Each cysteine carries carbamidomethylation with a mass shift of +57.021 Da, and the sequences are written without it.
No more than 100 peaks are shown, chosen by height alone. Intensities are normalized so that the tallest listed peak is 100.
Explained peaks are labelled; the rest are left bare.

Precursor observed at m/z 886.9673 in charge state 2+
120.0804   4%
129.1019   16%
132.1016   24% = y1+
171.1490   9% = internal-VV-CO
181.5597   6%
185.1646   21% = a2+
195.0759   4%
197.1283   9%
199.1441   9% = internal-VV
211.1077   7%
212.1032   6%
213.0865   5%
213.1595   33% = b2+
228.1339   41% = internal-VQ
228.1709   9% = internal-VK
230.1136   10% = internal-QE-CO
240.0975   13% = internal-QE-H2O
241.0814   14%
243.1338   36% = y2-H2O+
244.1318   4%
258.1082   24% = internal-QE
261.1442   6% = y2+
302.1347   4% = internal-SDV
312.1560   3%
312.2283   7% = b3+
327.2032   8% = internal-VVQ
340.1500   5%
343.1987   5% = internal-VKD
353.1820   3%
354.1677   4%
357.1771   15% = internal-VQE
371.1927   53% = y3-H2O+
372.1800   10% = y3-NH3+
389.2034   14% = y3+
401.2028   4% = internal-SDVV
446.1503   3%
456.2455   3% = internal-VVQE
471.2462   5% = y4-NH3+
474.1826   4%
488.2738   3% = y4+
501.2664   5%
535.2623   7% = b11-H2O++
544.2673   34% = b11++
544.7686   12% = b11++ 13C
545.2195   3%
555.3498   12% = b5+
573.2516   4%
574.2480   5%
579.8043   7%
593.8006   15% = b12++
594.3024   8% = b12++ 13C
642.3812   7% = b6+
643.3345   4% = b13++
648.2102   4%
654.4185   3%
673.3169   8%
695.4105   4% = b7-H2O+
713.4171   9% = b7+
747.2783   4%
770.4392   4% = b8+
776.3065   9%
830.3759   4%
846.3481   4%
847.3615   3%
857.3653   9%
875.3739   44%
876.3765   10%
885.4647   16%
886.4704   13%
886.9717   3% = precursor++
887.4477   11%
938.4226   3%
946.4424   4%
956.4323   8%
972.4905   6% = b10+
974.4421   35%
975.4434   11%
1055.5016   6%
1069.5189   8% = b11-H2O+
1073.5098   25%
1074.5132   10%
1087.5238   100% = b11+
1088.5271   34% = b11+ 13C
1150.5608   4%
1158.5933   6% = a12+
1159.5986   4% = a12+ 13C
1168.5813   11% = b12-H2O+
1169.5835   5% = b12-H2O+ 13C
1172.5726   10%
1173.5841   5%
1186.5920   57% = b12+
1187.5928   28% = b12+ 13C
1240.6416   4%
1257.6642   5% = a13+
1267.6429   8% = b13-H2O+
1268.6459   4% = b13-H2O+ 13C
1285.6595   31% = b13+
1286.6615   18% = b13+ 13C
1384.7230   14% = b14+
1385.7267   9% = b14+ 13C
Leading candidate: IVVKDSAGDSDVVVQEL
Est. probability: 99%
Chemical formula: C76H129N19O29
Error: -0.2 ppm
Intensity explained: 68%
Bonds covered: 13 of 16
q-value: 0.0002
Protein match: Acetyl-coenzyme A synthetase 2-like, mitochondrial (ACSS1, Q9NUB1)
Organism: Homo sapiens
Measured neutral mass: 1771.920 Da

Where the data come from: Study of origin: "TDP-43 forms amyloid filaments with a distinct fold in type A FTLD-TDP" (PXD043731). Source organism: Homo sapiens. Cleaved with chymotrypsin. Peptides were fragmented with HCD and the spectra were recorded on Orbitrap Eclipse.